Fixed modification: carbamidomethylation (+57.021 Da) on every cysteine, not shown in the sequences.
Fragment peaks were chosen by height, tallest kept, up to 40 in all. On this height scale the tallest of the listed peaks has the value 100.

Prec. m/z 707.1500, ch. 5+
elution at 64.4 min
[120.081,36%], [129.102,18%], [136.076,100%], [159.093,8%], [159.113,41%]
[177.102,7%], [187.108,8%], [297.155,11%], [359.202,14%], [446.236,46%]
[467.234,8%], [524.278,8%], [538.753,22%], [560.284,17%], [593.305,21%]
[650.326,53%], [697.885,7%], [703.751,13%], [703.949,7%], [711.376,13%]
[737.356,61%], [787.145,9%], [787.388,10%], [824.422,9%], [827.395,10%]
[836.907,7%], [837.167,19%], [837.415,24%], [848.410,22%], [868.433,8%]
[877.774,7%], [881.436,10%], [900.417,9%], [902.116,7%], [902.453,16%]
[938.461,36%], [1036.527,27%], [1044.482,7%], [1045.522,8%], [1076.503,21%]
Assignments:
  359.202 y3+
  446.236 y4+
  593.305 y5+
  297.155 y5++
  650.326 y6+
  737.356 y7+
  900.417 y8+
  902.116 y24+++
  187.108 b2+
  524.278 b5+
  827.395 b8+
  711.376 b13++
  824.422 b15++
  881.436 b16++
  938.461 b17++
  1036.527 b19++
  877.774 b24+++
  159.113 a2+
  120.081 immonium F
  136.076 immonium Y
  902.453 y24+++ isotope
Sequences that fit: {"SVTVHSSEPEVRIPENNPVKLSCAYSGFSSPR selected as M+1": "90%"}
Calculated mass: 3529.7260 Da | Explained intensity: 69% | Bond coverage: 14 of 31 | Measured neutral mass: 3530.714 Da (M+1 peak)

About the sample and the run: The sample was taken from Homo sapiens. The study asks which proteins released by acute myeloid leukemia blasts, either as soluble secreted factors or in extracellular vesicles such as exosomes, might mediate apoptosis resistance as measured by the Anti-Apoptotic Index. This part holds 10 runs in two series (A and B, five each). The fragments were produced by HCD.